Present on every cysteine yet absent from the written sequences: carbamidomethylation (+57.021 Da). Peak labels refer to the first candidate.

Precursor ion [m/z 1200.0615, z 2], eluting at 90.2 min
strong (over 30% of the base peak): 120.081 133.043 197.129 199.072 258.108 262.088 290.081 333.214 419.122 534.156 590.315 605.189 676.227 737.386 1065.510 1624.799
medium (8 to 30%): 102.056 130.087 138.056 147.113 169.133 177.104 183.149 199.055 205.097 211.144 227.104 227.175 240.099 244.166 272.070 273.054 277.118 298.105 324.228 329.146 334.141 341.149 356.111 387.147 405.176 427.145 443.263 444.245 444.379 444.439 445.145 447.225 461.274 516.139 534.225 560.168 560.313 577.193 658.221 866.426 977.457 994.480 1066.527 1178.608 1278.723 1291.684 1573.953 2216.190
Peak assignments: {"147.113": "y1", "333.214": "y3", "461.274": "y4", "590.315": "y5", "737.386": "y6", "866.426": "y7", "994.480": "y8", "1065.510": "y9", "1178.608": "y10", "1291.684": "y11", "1624.799": "y14", "290.081": "b2", "419.122": "b3", "534.156": "b4", "605.189": "b5", "676.227": "b6", "130.087": "y1-NH3", "443.263": "y4-H2O", "444.245": "y4-NH3", "977.457": "y8-NH3", "272.070": "b2-H2O", "516.139": "b4-H2O", "658.221": "b6-H2O", "133.043": "a1", "262.088": "a2", "577.193": "a5", "177.104": "internal GF-CO", "205.097": "internal GF", "227.175": "internal LL", "240.099": "internal QE-H2O", "258.108": "internal QE", "277.118": "internal FE", "329.146": "internal AQE", "334.141": "internal GFE", "405.176": "internal QEF", "447.225": "internal GFEL", "102.056": "immonium E", "120.081": "immonium F"}
Candidate sequences:
- CEEDAAVGFELLAQEFEQSVK	firm, 99%
Molecular formula: C104H159N25O38S | Precursor error: +3.6 ppm | Matched intensity: 70% | Cleavages seen: 16 of 20 | Observed mass: 2398.108 Da | Order not fixed by the main ion series: C1-E2, G8-E10, S19-V20

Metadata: Sample conditions: material: cell pellet. Enzyme used for proteolysis: trypsin. The spectra were recorded on Q Exactive.